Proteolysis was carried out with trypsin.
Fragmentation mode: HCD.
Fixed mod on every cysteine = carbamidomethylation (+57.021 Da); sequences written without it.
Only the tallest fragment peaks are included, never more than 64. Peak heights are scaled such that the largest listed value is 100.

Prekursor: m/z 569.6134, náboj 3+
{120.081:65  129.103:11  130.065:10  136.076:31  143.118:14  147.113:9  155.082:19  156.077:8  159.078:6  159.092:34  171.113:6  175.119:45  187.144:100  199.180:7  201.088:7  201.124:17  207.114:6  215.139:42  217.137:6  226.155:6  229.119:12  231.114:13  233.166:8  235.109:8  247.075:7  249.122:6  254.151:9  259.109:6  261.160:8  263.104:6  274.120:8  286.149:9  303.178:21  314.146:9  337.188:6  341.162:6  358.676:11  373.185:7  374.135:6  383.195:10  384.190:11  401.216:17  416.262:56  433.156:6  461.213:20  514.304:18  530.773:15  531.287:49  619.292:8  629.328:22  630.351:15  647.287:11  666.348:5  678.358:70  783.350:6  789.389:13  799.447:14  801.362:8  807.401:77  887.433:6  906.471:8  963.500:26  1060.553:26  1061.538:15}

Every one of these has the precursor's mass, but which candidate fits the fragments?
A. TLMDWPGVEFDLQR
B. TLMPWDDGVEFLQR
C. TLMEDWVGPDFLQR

Final answer: A, TLMDWPGVEFDLQR. Count of matched b and y ions: 14 for A, 5 for B and 5 for C.

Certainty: high
Annotated peaks:
- F immonium, 120.08
- int PG, 155.08
- W immonium, 159.09
- y(1), 175.12
- a(2), 187.14
- int VE-CO, 201.12
- b(2), 215.14
- int VE, 229.12
- int FD-CO, 235.11
- int MD, 247.08
- int PGV, 254.15
- int FD, 263.10
- y(2)-NH3, 286.15
- y(2), 303.18
- int WPG, 341.16
- int PGVE, 383.20
- y(3), 416.26
- int MDW, 433.16
- b(4), 461.21
- y(9)++, 530.77
- y(4), 531.29
- a(5), 619.29
- b(5), 647.29
- y(5), 678.36
- b(7)-H2O, 783.35
- y(6)-H2O, 789.39
- b(7), 801.36
- y(6), 807.40
- y(7), 906.47
- y(8), 963.50
- y(9), 1060.55